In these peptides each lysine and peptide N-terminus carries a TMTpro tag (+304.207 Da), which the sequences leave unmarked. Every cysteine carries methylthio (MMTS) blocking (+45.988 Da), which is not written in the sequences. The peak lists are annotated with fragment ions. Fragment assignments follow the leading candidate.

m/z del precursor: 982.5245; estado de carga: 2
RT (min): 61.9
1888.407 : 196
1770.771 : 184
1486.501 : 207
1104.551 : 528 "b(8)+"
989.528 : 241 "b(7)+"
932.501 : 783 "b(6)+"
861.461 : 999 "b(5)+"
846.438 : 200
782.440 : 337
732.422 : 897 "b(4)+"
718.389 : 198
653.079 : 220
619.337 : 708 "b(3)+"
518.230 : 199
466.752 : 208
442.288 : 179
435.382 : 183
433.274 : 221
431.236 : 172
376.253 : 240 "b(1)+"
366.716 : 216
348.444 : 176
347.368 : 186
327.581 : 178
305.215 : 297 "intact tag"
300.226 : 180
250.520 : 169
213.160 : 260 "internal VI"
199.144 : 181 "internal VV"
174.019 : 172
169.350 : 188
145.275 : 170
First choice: AQDIEAGDGTTSVVIIA
Chance of being right: 90%
Lower-ranked matches: nothing close
Chemical formula: C78[13C]7H143N19[15N]2O31
Calculated mass: 1963.0434 Da
Matched intensity: 54%
Bonds covered: 7 of 16
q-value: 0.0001
Source protein: T-complex protein 1 subunit delta (CCT4, P50991)
Protein positions: 97-113
Cleavage: one end was not made by the enzyme

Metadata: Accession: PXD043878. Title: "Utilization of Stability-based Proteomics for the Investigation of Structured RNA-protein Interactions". The sample is from Homo sapiens. Recorded for this sample: strain: LNCaP; material: nuclear lysate. The digest was prepared with trypsin. Acquired on Orbitrap Exploris 480 with HCD.